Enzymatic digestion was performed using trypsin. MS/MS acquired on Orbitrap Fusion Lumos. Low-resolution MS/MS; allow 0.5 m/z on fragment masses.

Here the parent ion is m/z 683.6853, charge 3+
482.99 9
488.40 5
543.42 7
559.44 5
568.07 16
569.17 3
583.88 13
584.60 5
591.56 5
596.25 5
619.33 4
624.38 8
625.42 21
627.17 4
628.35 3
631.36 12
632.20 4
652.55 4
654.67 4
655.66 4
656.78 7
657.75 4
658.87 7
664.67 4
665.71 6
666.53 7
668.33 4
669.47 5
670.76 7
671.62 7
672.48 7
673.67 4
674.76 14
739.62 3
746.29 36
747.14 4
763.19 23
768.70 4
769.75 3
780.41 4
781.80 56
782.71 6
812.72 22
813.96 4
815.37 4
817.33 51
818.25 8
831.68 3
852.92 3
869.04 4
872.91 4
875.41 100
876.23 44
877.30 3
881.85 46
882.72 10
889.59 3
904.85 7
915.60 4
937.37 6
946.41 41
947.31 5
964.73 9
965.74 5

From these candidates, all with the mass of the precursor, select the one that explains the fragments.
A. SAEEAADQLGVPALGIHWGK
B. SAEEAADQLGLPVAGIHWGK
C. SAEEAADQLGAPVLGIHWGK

Answer: B (SAEEAADQLGLPVAGIHWGK).

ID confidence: firm, 99%
Peak labels: 482.99 -> y9++ | 568.07 -> y11++ | 631.36 -> y18+++ | 746.29 -> y14++ | 781.80 -> y15++ | 817.33 -> y16++ | 881.85 -> y17++ | 946.41 -> y18++ or y9-H2O+ | 964.73 -> y9+ | 965.74 -> y9+ 13C